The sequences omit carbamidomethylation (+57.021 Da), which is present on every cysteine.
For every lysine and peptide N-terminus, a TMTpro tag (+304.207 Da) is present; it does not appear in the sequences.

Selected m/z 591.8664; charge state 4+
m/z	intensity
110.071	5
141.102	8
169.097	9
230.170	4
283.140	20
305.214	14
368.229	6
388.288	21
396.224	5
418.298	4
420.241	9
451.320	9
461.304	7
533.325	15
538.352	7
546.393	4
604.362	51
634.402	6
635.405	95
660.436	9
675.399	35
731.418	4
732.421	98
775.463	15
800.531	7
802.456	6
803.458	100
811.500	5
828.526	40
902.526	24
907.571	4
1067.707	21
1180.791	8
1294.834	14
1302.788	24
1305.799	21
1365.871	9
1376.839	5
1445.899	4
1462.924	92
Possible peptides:
* DLAAGAVPANLKPSK: very strong, 99%
Mods: only the fixed ones | Chemical formula: C88[13C]21H185N21[15N]6O29 | Error: +0.3 ppm | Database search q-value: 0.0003 | Observed mass: 2363.436 Da | Residues the ladder does not order: none
Fragment ions: 451.320 y1 | 538.352 y2 | 635.405 y3 | 1067.707 y4 | 1180.791 y5 | 1294.834 y6 | 1365.871 y7 | 1462.924 y8 | 420.241 b1 | 533.325 b2 | 604.362 b3 | 675.399 b4 | 732.421 b5 | 803.458 b6 | 902.526 b7 | 1445.899 y8-NH3 | 775.463 a6 | 141.102 internal PA-CO | 169.097 internal PA | 283.140 internal PAN | 396.224 internal PANL | 546.393 internal LK | 660.436 internal NLK | 828.526 internal PANLK | 305.214 intact tag

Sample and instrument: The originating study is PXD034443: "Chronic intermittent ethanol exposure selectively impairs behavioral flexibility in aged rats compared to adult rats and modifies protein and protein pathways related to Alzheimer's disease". Biological source: Rattus norvegicus. Hippocampus homogenized in 8 M urea/HEPES by sonication, reduced with TCEP, alkylated with iodoacetamide, trypsin digested; TMTpro labelled, fractionated, phosphopeptides enriched for phospho runs; analysed on Q Exactive HF. Experimental condition: material: hippocampus; time: aged (70 weeks old at start); tmt mix: ethanol gavage and water gavage rats; fraction: 13. Digestion enzyme: trypsin. Acquisition instrument: Q Exactive HF.